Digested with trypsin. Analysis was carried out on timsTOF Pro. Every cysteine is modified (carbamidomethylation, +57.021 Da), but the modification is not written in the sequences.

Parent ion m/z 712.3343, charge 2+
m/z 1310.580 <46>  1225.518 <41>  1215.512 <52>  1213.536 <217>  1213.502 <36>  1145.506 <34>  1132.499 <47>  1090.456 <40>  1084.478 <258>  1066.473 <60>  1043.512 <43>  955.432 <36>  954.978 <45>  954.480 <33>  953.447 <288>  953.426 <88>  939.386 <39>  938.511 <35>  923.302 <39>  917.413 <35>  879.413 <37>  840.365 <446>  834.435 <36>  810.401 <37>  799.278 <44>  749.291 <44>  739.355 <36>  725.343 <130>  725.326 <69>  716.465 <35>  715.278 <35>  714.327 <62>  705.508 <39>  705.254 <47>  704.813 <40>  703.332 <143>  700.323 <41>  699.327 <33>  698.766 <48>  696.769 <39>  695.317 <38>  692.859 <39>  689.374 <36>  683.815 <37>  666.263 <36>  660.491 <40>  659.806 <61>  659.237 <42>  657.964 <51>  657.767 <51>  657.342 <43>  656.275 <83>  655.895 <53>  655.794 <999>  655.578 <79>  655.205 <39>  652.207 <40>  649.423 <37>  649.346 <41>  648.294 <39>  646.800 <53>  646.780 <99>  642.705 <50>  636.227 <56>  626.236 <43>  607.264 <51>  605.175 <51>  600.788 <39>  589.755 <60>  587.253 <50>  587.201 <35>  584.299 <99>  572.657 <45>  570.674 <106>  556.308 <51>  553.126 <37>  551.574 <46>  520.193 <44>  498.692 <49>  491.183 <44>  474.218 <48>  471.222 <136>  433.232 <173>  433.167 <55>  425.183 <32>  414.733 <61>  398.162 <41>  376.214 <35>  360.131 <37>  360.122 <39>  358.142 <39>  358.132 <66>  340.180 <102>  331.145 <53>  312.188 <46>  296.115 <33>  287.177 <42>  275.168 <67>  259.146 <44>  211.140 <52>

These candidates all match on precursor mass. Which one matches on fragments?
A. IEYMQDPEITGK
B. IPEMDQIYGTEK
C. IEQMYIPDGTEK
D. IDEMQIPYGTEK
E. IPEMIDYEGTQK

Candidate E: IPEMIDYEGTQK. Count the b and y ions that match: 2 for A, 9 for B, 2 for C, 2 for D and 15 for E.

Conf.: 99%
Fragment assignments: 275.168 is y2 | 376.214 is y3 | 433.232 is y4 | 725.343 is y6 | 840.365 is y7 | 953.447 is y8 | 1084.478 is y9 | 1213.536 is y10 | 607.264 is y10++ | 1310.580 is y11 | 655.794 is y11++ | 211.140 is b2 | 340.180 is b3 | 471.222 is b4 | 584.299 is b5 | 699.327 is b6 | 1066.473 is y9-H2O | 646.800 is y11-H2O++ | 312.188 is a3 | 556.308 is a5 | 703.332 is precursor-H2O++ | 358.142 is int(PEM)